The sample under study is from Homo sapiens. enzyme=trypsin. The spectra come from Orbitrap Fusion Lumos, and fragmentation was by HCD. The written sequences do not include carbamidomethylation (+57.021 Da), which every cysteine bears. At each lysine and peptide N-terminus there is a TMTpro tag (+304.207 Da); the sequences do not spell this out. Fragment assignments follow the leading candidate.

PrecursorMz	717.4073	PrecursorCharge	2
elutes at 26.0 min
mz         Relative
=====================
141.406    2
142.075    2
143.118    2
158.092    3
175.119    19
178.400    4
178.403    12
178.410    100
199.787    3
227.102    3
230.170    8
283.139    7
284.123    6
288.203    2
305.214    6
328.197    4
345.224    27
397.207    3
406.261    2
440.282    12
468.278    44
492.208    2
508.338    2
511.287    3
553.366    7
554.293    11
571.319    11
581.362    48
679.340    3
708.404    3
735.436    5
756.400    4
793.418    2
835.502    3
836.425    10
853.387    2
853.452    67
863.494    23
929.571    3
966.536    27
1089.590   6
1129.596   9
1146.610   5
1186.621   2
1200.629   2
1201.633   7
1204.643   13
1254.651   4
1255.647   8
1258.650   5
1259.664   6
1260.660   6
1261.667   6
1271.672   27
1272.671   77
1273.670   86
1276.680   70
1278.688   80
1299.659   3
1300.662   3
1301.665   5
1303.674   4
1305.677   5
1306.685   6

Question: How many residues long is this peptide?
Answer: 10 residues long.

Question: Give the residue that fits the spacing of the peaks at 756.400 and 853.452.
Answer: Difference 97.052, in line with proline (P) (residue mass 97.053).

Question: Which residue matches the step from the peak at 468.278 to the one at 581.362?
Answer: The distance between the peaks is 113.084, which fits the residue mass of leucine or isoleucine (L/I), 113.084.

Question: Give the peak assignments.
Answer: 175.119 y1 +R, 288.203 y2 +I, 345.224 y3 +G, 571.319 y5 +PE, 756.400 y7 +GQ, 853.452 y8 +P, 966.536 y9 +L, 468.278 b1 +Y, 581.362 b2 +L, 735.436 b4 +PG, 863.494 b5 +Q, 1089.590 b7 +PE, 1146.610 b8 +G, 158.092 y1-NH3, 328.197 y3-NH3, 554.293 y5-NH3, 836.425 y8-NH3, 440.282 a1, 553.366 a2, 835.502 a5, 708.404 parent-H2O++, 283.139 internal PGQ, 284.123 internal PEG, 397.207 internal PEGI, 305.214 cleaved tag

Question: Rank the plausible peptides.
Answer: YLPGQPEGIR
Assignment confidence: almost certain

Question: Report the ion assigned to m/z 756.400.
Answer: m/z 756.400 = y7; the last 7 residues (GQPEGIR), charge 1+.